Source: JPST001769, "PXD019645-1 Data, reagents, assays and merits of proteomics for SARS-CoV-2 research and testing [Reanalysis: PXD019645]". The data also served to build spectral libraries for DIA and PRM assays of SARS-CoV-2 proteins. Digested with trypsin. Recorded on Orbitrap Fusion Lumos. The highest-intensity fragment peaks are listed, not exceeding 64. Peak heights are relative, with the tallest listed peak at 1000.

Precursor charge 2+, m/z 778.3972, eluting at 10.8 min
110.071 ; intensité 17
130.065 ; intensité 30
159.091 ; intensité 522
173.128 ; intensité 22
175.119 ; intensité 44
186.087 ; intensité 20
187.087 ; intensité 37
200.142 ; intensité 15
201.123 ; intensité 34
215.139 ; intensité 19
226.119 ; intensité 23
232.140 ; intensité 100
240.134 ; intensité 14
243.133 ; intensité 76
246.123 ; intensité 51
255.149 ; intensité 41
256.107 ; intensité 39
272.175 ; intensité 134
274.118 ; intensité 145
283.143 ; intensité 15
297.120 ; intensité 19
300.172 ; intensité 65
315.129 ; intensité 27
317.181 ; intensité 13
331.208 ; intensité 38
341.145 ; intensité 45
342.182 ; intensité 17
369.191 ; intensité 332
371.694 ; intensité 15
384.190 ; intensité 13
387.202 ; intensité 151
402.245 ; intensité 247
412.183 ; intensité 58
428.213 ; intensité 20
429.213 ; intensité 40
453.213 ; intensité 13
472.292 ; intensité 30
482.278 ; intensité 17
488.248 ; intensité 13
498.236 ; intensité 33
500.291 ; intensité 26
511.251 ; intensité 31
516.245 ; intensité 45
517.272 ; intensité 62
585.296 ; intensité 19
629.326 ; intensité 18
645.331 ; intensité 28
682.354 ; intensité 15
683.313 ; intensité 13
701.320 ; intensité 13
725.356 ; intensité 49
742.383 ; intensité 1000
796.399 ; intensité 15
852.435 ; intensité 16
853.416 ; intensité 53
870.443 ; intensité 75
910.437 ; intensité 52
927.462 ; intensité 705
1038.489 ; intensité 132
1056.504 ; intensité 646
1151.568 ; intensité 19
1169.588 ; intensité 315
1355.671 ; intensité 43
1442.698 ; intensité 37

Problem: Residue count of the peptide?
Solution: 14 residues in total.

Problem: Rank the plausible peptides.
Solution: ISWLEGQPQDAVGR (very high, 99%)

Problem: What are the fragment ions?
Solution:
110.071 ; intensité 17 unassigned
130.065 ; intensité 30 unassigned
159.091 ; intensité 522 imm W
173.128 ; intensité 22 a2
175.119 ; intensité 44 y1
186.087 ; intensité 20 int GQ
187.087 ; intensité 37 unassigned
200.142 ; intensité 15 unassigned
201.123 ; intensité 34 b2
215.139 ; intensité 19 int LE-CO
226.119 ; intensité 23 int QP
232.140 ; intensité 100 y2
240.134 ; intensité 14 unassigned
243.133 ; intensité 76 int LE
246.123 ; intensité 51 int SW-CO
255.149 ; intensité 41 unassigned
256.107 ; intensité 39 int SW-H2O
272.175 ; intensité 134 int WL-CO
274.118 ; intensité 145 int SW
283.143 ; intensité 15 unassigned
297.120 ; intensité 19 int EGQ-H2O
300.172 ; intensité 65 int WL
315.129 ; intensité 27 int EGQ
317.181 ; intensité 13 unassigned
331.208 ; intensité 38 y3
341.145 ; intensité 45 int PQD
342.182 ; intensité 17 unassigned
369.191 ; intensité 332 b3-H2O
371.694 ; intensité 15 y7 2+
384.190 ; intensité 13 unassigned
387.202 ; intensité 151 b3
402.245 ; intensité 247 y4
412.183 ; intensité 58 int EGQP
428.213 ; intensité 20 int LEGQ
429.213 ; intensité 40 int WLE
453.213 ; intensité 13 unassigned
472.292 ; intensité 30 a4
482.278 ; intensité 17 b4-H2O
488.248 ; intensité 13 unassigned
498.236 ; intensité 33 unassigned
500.291 ; intensité 26 b4
511.251 ; intensité 31 int PQDAV
516.245 ; intensité 45 int SWLE
517.272 ; intensité 62 y5
585.296 ; intensité 19 y11 2+
629.326 ; intensité 18 b5
645.331 ; intensité 28 y6
682.354 ; intensité 15 unassigned
683.313 ; intensité 13 unassigned
701.320 ; intensité 13 unassigned
725.356 ; intensité 49 y7-NH3
742.383 ; intensité 1000 y7
796.399 ; intensité 15 b7-H2O
852.435 ; intensité 16 y8-H2O
853.416 ; intensité 53 y8-NH3
870.443 ; intensité 75 y8
910.437 ; intensité 52 y9-NH3
927.462 ; intensité 705 y9
1038.489 ; intensité 132 y10-H2O
1056.504 ; intensité 646 y10
1151.568 ; intensité 19 y11-H2O
1169.588 ; intensité 315 y11
1355.671 ; intensité 43 y12
1442.698 ; intensité 37 y13